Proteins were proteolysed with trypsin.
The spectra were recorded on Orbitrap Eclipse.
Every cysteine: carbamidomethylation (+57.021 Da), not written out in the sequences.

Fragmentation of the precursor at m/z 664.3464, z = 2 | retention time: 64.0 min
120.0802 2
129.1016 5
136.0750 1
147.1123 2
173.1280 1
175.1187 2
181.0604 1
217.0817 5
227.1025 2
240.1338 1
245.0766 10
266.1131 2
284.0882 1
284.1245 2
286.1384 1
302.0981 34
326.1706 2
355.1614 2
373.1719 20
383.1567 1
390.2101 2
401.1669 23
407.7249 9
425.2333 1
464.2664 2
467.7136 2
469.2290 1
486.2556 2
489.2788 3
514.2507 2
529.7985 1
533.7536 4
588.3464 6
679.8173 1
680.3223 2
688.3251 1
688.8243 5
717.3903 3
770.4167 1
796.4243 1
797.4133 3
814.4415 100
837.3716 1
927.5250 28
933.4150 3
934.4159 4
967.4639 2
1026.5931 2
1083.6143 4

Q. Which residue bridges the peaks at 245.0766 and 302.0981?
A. With a residue mass of 57.0215, glycine (G) matches the gap of 57.0215.

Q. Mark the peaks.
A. y1 = 175.1187, a2 = 217.0817, internal PE = 227.1025, b2 = 245.0766, b3-H2O = 284.0882, internal EGV = 286.1384, b3 = 302.0981, internal PEV = 326.1706, a4 = 373.1719, b4-H2O = 383.1567, y3 = 390.2101, b4 = 401.1669, y7++ = 407.7249, y8++ = 464.2664, a5 = 486.2556, y4 = 489.2788, b5 = 514.2507, y5 = 588.3464, y6 = 717.3903, y7-H2O = 796.4243, y7-NH3 = 797.4133, y7 = 814.4415, y8 = 927.5250, y9 = 1026.5931, y10 = 1083.6143

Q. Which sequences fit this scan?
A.
  DEGVIPEVVTNR - 0.99

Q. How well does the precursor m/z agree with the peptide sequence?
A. The m/z should be 664.3462 in theory, so the error is +0.2 ppm.

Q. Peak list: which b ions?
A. b2, b3, b4 and b5.

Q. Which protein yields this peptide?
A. Protein PAM68, chloroplastic (KIW84_024108, A0A9D4YFZ6, Pisum sativum), residues 56 to 67.